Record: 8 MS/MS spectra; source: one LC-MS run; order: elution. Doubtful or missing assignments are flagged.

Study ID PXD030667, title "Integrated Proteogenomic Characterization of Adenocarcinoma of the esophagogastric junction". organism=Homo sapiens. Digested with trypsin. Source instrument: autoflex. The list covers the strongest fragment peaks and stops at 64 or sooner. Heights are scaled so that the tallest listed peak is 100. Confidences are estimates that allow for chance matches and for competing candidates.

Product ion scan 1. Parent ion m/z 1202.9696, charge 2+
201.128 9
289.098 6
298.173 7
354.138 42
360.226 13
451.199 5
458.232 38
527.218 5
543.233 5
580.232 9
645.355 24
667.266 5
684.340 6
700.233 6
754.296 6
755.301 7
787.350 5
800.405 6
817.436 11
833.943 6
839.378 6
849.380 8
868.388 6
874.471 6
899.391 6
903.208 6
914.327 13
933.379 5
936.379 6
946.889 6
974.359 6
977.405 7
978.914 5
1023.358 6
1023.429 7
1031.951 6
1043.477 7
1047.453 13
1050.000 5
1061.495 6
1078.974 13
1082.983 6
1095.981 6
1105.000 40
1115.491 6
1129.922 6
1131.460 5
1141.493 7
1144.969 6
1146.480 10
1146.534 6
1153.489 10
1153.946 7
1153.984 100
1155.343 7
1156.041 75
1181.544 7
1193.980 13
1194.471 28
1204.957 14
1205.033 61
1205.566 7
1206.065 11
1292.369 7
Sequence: SEHPESSLS[+79.9663]S[+79.9663]EEETAGVENVK
How sure: 65%
Alternative assignments: SEHPESSLSS[+79.9663]EEET[+79.9663]AGVENVK (10%); SEHPESSLS[+79.9663]SEEET[+79.9663]AGVENVK (5%); SEHPESS[+79.9663]LS[+79.9663]SEEETAGVENVK (5%)
These differ only in where the modification sits.
Peak assignments (best match):
201.128 9 ?
289.098 6 ?
298.173 7 ?
354.138 42 b3
360.226 13 y3
451.199 5 b4
458.232 38 ?
527.218 5 ?
543.233 5 ?
580.232 9 b5
645.355 24 y6
667.266 5 b6
684.340 6 ?
700.233 6 ?
754.296 6 b7
755.301 7 ?
787.350 5 ?
800.405 6 y8-NH3
817.436 11 y8
833.943 6 ?
839.378 6 ?
849.380 8 b8-H2O
868.388 6 ?
874.471 6 ?
899.391 6 ?
903.208 6 ?
914.327 13 ?
933.379 5 ?
936.379 6 ?
946.889 6 ?
974.359 6 b18-H3PO4^2
977.405 7 y18-H3PO4^2
978.914 5 ?
1023.358 6 b18^2
1023.429 7 ?
1031.951 6 ?
1043.477 7 ?
1047.453 13 ?
1050.000 5 ?
1061.495 6 ?
1078.974 13 ?
1082.983 6 ?
1095.981 6 ?
1105.000 40 ?
1115.491 6 ?
1129.922 6 b20^2
1131.460 5 ?
1141.493 7 ?
1144.969 6 ?
1146.480 10 ?
1146.534 6 ?
1153.489 10 ?
1153.946 7 ?
1153.984 100 prec-H3PO4^2
1155.343 7 ?
1156.041 75 ?
1181.544 7 ?
1193.980 13 prec-H2O^2
1194.471 28 prec-NH3^2
1204.957 14 ?
1205.033 61 ?
1205.566 7 ?
1206.065 11 ?
1292.369 7 ?

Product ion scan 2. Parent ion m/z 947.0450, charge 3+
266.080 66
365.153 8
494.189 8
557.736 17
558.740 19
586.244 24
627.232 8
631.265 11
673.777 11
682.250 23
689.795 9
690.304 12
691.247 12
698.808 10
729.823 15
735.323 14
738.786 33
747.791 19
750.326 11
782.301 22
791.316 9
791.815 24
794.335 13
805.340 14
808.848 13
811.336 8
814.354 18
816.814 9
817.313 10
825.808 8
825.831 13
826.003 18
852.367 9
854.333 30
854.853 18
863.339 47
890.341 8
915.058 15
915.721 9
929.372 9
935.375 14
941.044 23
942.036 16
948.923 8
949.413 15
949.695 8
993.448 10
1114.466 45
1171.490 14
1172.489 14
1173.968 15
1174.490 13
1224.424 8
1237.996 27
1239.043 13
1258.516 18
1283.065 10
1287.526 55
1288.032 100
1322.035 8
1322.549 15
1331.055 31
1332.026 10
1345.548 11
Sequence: S[+79.9663]RTLS[+79.9663]QSSESGTLSSGPPGHTMEVSC[+57.0215]
How sure: 25%
Alternative assignments: S[+79.9663]RT[+79.9663]LSQSSESGTLSSGPPGHTMEVSC[+57.0215] (10%); SRT[+79.9663]LS[+79.9663]QSSESGTLSSGPPGHTMEVSC[+57.0215] (10%); S[+79.9663]RTLSQS[+79.9663]SESGTLSSGPPGHTMEVSC[+57.0215] (5%)
These differ only in where the modification sits.
Peak assignments (best match):
266.080 66 y2
365.153 8 y3
494.189 8 y4
557.736 17 y10^2
558.740 19 ?
586.244 24 y11^2
627.232 8 ?
631.265 11 ?
673.777 11 ?
682.250 23 b12-H2O^2
689.795 9 ?
690.304 12 ?
691.247 12 b12^2
698.808 10 b13-H3PO4^2
729.823 15 y14^2
735.323 14 b6-H3PO4
738.786 33 b13-H2O^2
747.791 19 b13^2
750.326 11 ?
782.301 22 b14-H2O^2
791.316 9 b14^2
791.815 24 ?
794.335 13 ?
805.340 14 ?
808.848 13 y16^2
811.336 8 ?
814.354 18 b16-H3PO4^2
816.814 9 ?
817.313 10 ?
825.808 8 ?
825.831 13 b15-H2O^2
826.003 18 ?
852.367 9 y17^2
854.333 30 b16-H2O^2
854.853 18 ?
863.339 47 y7
890.341 8 ?
915.058 15 ?
915.721 9 ?
929.372 9 ?
935.375 14 ?
941.044 23 prec-H2O^3
942.036 16 ?
948.923 8 ?
949.413 15 ?
949.695 8 ?
993.448 10 ?
1114.466 45 y10
1171.490 14 y11
1172.489 14 y11 M+1
1173.968 15 ?
1174.490 13 ?
1224.424 8 ?
1237.996 27 b23^2
1239.043 13 ?
1258.516 18 y12
1283.065 10 ?
1287.526 55 b24^2
1288.032 100 b24^2 M+1
1322.035 8 b25-H2O^2
1322.549 15 b25-NH3^2
1331.055 31 b25^2
1332.026 10 ?
1345.548 11 y13

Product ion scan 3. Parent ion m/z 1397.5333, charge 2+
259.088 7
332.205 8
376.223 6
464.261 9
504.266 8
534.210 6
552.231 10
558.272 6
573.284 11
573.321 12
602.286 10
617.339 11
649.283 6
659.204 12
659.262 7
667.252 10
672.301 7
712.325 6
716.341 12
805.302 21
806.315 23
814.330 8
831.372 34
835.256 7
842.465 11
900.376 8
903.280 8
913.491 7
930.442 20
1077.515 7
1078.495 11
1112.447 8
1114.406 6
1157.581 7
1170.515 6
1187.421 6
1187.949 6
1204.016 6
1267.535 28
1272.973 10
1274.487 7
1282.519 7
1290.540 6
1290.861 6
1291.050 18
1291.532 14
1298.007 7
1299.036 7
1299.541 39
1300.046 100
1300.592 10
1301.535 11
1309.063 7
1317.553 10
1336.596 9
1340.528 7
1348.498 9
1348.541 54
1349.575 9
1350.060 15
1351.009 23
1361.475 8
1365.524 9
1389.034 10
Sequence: HIVNHDDVFEESEELS[+79.9663]S[+79.9663]DEEM[+15.9949]K
How sure: 60%
Alternative assignments: HIVNHDDVFEES[+79.9663]EELSS[+79.9663]DEEM[+15.9949]K (20%); HIVNHDDVFEES[+79.9663]EELS[+79.9663]SDEEM[+15.9949]K (10%)
These differ only in where the modification sits.
Peak assignments (best match):
259.088 7 ?
332.205 8 b3-H2O
376.223 6 ?
464.261 9 b4
504.266 8 ?
534.210 6 ?
552.231 10 y4
558.272 6 ?
573.284 11 ?
573.321 12 ?
602.286 10 ?
617.339 11 ?
649.283 6 ?
659.204 12 ?
659.262 7 ?
667.252 10 y5
672.301 7 ?
712.325 6 ?
716.341 12 b6
805.302 21 ?
806.315 23 ?
814.330 8 ?
831.372 34 b7
835.256 7 ?
842.465 11 ?
900.376 8 ?
903.280 8 y7-H3PO4
913.491 7 ?
930.442 20 b8
1077.515 7 b9
1078.495 11 ?
1112.447 8 ?
1114.406 6 ?
1157.581 7 ?
1170.515 6 ?
1187.421 6 ?
1187.949 6 ?
1204.016 6 ?
1267.535 28 ?
1272.973 10 ?
1274.487 7 ?
1282.519 7 ?
1290.540 6 ?
1290.861 6 ?
1291.050 18 ?
1291.532 14 ?
1298.007 7 ?
1299.036 7 ?
1299.541 39 ?
1300.046 100 ?
1300.592 10 ?
1301.535 11 ?
1309.063 7 ?
1317.553 10 ?
1336.596 9 ?
1340.528 7 ?
1348.498 9 ?
1348.541 54 prec-H3PO4^2
1349.575 9 ?
1350.060 15 ?
1351.009 23 ?
1361.475 8 y11-H3PO4
1365.524 9 prec-CH4SO^2
1389.034 10 ?

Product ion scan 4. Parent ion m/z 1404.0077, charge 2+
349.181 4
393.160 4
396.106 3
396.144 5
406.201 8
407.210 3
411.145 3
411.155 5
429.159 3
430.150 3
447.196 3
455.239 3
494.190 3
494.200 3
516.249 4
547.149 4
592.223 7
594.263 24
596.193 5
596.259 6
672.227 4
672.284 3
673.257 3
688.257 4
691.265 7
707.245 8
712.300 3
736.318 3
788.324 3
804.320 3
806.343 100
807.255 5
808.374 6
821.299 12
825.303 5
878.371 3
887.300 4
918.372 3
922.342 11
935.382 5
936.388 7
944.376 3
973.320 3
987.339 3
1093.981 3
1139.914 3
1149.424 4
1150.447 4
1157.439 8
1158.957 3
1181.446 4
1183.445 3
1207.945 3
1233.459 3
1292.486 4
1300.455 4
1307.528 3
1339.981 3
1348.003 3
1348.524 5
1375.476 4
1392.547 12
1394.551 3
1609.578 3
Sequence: [-17.0265]-QNST[+79.9663]PESDYDNTPNDMEPDGMGSSR
How sure: 55%
Alternative assignments: [-17.0265]-QNS[+79.9663]TPESDYDNTPNDMEPDGMGSSR (25%)
These differ only in where the modification sits.
Peak assignments (best match):
349.181 4 y3
393.160 4 ?
396.106 3 ?
396.144 5 ?
406.201 8 y4
407.210 3 ?
411.145 3 ?
411.155 5 ?
429.159 3 internal-PESD
430.150 3 ?
447.196 3 ?
455.239 3 ?
494.190 3 ?
494.200 3 ?
516.249 4 ?
547.149 4 ?
592.223 7 internal-PESDY
594.263 24 y6
596.193 5 ?
596.259 6 ?
672.227 4 ?
672.284 3 ?
673.257 3 ?
688.257 4 y13-NH3^2
691.265 7 ?
707.245 8 internal-PESDYD
712.300 3 ?
736.318 3 ?
788.324 3 y8-H2O
804.320 3 y15^2
806.343 100 y8
807.255 5 b7
808.374 6 ?
821.299 12 ?
825.303 5 ?
878.371 3 ?
887.300 4 ?
918.372 3 ?
922.342 11 ?
935.382 5 y9
936.388 7 ?
944.376 3 ?
973.320 3 ?
987.339 3 ?
1093.981 3 ?
1139.914 3 ?
1149.424 4 ?
1150.447 4 ?
1157.439 8 y21^2
1158.957 3 ?
1181.446 4 y11
1183.445 3 ?
1207.945 3 ?
1233.459 3 ?
1292.486 4 ?
1300.455 4 ?
1307.528 3 ?
1339.981 3 y24-NH3^2
1348.003 3 ?
1348.524 5 ?
1375.476 4 ?
1392.547 12 y13
1394.551 3 ?
1609.578 3 ?

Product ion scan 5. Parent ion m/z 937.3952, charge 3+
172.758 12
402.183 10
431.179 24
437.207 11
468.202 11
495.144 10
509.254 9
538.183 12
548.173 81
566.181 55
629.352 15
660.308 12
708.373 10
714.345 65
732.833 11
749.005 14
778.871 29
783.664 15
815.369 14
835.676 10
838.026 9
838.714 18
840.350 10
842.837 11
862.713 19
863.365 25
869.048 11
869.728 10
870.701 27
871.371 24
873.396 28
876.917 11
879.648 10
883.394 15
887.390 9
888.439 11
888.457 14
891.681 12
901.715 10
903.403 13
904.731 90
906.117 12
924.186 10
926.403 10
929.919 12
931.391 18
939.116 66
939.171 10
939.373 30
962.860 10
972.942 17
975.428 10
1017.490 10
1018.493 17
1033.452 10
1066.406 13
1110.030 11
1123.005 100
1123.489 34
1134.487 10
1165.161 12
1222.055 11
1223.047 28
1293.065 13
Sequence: AES[+79.9663]PTPGM[+15.9949]AQGMEPGAGQEGAMFVHAR
How sure: 65%
Alternative assignments: AES[+79.9663]PTPGMAQGM[+15.9949]EPGAGQEGAMFVHAR (20%)
These differ only in where the modification sits.
Peak assignments (best match):
172.758 12 ?
402.183 10 ?
431.179 24 ?
437.207 11 ?
468.202 11 b5-H3PO4
495.144 10 ?
509.254 9 y9^2
538.183 12 ?
548.173 81 b5-H2O
566.181 55 b5
629.352 15 y5
660.308 12 ?
708.373 10 ?
714.345 65 y14^2
732.833 11 ?
749.005 14 ?
778.871 29 y15^2
783.664 15 ?
815.369 14 ?
835.676 10 ?
838.026 9 ?
838.714 18 ?
840.350 10 b9-H3PO4
842.837 11 ?
862.713 19 ?
863.365 25 ?
869.048 11 ?
869.728 10 ?
870.701 27 y25^3
871.371 24 ?
873.396 28 ?
876.917 11 ?
879.648 10 ?
883.394 15 ?
887.390 9 ?
888.439 11 ?
888.457 14 y8
891.681 12 ?
901.715 10 ?
903.403 13 ?
904.731 90 prec-H3PO4^3
906.117 12 ?
924.186 10 ?
926.403 10 ?
929.919 12 ?
931.391 18 prec-H2O^3
939.116 66 ?
939.171 10 ?
939.373 30 ?
962.860 10 ?
972.942 17 ?
975.428 10 ?
1017.490 10 y9
1018.493 17 ?
1033.452 10 ?
1066.406 13 b10
1110.030 11 ?
1123.005 100 y22^2
1123.489 34 ?
1134.487 10 ?
1165.161 12 ?
1222.055 11 y24^2
1223.047 28 ?
1293.065 13 ?

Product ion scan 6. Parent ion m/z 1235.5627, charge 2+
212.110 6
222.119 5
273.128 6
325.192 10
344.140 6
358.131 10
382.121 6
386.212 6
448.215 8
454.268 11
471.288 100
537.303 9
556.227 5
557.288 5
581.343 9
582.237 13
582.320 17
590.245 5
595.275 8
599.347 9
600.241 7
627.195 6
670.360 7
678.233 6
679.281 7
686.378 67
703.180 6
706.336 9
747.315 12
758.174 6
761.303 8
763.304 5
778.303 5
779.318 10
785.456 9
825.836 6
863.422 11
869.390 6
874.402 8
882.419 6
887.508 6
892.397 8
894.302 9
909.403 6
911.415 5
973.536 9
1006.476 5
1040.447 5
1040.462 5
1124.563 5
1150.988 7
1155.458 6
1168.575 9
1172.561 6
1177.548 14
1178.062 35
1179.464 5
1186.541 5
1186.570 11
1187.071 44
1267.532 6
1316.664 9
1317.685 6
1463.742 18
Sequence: KYSS[+79.9663]C[+57.0215]STIFLDDSTVSQPNLK
How sure: 45%
Alternative assignments: KYS[+79.9663]SC[+57.0215]STIFLDDSTVSQPNLK (30%); KYSSC[+57.0215]S[+79.9663]TIFLDDSTVSQPNLK (15%); KYSSC[+57.0215]ST[+79.9663]IFLDDSTVSQPNLK (5%)
These differ only in where the modification sits.
Peak assignments (best match):
212.110 6 ?
222.119 5 ?
273.128 6 ?
325.192 10 ?
344.140 6 ?
358.131 10 ?
382.121 6 ?
386.212 6 ?
448.215 8 b4-H3PO4
454.268 11 y4-NH3
471.288 100 y4
537.303 9 ?
556.227 5 ?
557.288 5 ?
581.343 9 ?
582.237 13 ?
582.320 17 y5-NH3
590.245 5 ?
595.275 8 ?
599.347 9 y5
600.241 7 ?
627.195 6 ?
670.360 7 ?
678.233 6 ?
679.281 7 ?
686.378 67 y6
703.180 6 ?
706.336 9 ?
747.315 12 ?
758.174 6 ?
761.303 8 ?
763.304 5 ?
778.303 5 ?
779.318 10 ?
785.456 9 y7
825.836 6 ?
863.422 11 ?
869.390 6 ?
874.402 8 ?
882.419 6 ?
887.508 6 ?
892.397 8 ?
894.302 9 b7
909.403 6 b8-H3PO4
911.415 5 ?
973.536 9 y9
1006.476 5 ?
1040.447 5 b18-NH3^2
1040.462 5 ?
1124.563 5 ?
1150.988 7 ?
1155.458 6 ?
1168.575 9 ?
1172.561 6 ?
1177.548 14 ?
1178.062 35 ?
1179.464 5 ?
1186.541 5 ?
1186.570 11 prec-H3PO4^2
1187.071 44 ?
1267.532 6 b10
1316.664 9 y12
1317.685 6 ?
1463.742 18 y13

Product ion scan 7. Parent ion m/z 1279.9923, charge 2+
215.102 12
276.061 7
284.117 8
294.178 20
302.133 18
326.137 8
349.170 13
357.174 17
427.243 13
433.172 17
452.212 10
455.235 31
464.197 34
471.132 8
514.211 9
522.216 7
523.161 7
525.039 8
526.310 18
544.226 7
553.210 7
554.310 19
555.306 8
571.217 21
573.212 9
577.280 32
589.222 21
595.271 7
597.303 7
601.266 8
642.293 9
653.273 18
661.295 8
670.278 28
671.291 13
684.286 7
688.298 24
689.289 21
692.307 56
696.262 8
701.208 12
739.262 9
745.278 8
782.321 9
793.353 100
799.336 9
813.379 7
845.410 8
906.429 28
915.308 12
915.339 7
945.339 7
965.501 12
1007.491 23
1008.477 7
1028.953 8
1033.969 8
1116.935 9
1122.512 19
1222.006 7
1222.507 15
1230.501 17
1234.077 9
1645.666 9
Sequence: VDSMSS[+79.9663]VEEDDYDTLTDIDSDK
How sure: 75%
Alternative assignments: VDSMS[+79.9663]SVEEDDYDTLTDIDSDK (20%)
These differ only in where the modification sits.
Peak assignments (best match):
215.102 12 b2
276.061 7 ?
284.117 8 ?
294.178 20 ?
302.133 18 b3
326.137 8 ?
349.170 13 y3
357.174 17 ?
427.243 13 ?
433.172 17 b4
452.212 10 ?
455.235 31 ?
464.197 34 y4
471.132 8 ?
514.211 9 ?
522.216 7 ?
523.161 7 internal-EDDY
525.039 8 ?
526.310 18 ?
544.226 7 ?
553.210 7 ?
554.310 19 ?
555.306 8 ?
571.217 21 ?
573.212 9 ?
577.280 32 y5
589.222 21 b6-H3PO4
595.271 7 ?
597.303 7 ?
601.266 8 ?
642.293 9 ?
653.273 18 ?
661.295 8 ?
670.278 28 ?
671.291 13 ?
684.286 7 ?
688.298 24 b7-H3PO4
689.289 21 ?
692.307 56 y6
696.262 8 ?
701.208 12 ?
739.262 9 ?
745.278 8 ?
782.321 9 ?
793.353 100 y7
799.336 9 ?
813.379 7 ?
845.410 8 ?
906.429 28 y8
915.308 12 b8
915.339 7 ?
945.339 7 ?
965.501 12 ?
1007.491 23 y9
1008.477 7 ?
1028.953 8 ?
1033.969 8 ?
1116.935 9 ?
1122.512 19 y10
1222.006 7 ?
1222.507 15 ?
1230.501 17 ?
1234.077 9 ?
1645.666 9 ?

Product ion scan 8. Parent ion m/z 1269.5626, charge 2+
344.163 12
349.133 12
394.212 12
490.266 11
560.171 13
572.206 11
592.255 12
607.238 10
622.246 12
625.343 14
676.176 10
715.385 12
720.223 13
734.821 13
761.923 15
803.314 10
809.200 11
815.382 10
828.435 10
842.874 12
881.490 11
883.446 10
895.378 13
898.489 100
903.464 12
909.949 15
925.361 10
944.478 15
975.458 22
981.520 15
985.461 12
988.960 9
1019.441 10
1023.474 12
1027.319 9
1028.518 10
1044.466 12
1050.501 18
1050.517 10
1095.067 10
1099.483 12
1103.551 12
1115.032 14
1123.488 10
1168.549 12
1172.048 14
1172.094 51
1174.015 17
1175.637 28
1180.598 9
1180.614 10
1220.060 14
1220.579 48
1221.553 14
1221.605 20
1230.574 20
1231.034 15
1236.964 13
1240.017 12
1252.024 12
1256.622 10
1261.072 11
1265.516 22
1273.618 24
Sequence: GPGEPDS[+79.9663]PTPLHPPT[+79.9663]PPILSTDR
How sure: 85%
Peak assignments:
344.163 12 ?
349.133 12 ?
394.212 12 ?
490.266 11 ?
560.171 13 ?
572.206 11 ?
592.255 12 ?
607.238 10 ?
622.246 12 b7-H3PO4
625.343 14 ?
676.176 10 ?
715.385 12 ?
720.223 13 b7
734.821 13 ?
761.923 15 y14-H3PO4^2
803.314 10 ?
809.200 11 ?
815.382 10 ?
828.435 10 ?
842.874 12 ?
881.490 11 y8-NH3
883.446 10 ?
895.378 13 ?
898.489 100 y8
903.464 12 ?
909.949 15 y16^2
925.361 10 ?
944.478 15 y17-H3PO4^2
975.458 22 ?
981.520 15 y9-H3PO4
985.461 12 ?
988.960 9 ?
1019.441 10 ?
1023.474 12 ?
1027.319 9 ?
1028.518 10 ?
1044.466 12 ?
1050.501 18 ?
1050.517 10 y19-H3PO4^2
1095.067 10 ?
1099.483 12 y19^2
1103.551 12 ?
1115.032 14 y20-H3PO4^2
1123.488 10 ?
1168.549 12 ?
1172.048 14 ?
1172.094 51 ?
1174.015 17 ?
1175.637 28 y11-H3PO4
1180.598 9 ?
1180.614 10 ?
1220.060 14 ?
1220.579 48 prec-H3PO4^2
1221.553 14 ?
1221.605 20 ?
1230.574 20 ?
1231.034 15 ?
1236.964 13 ?
1240.017 12 ?
1252.024 12 ?
1256.622 10 ?
1261.072 11 prec-NH3^2
1265.516 22 b12
1273.618 24 y11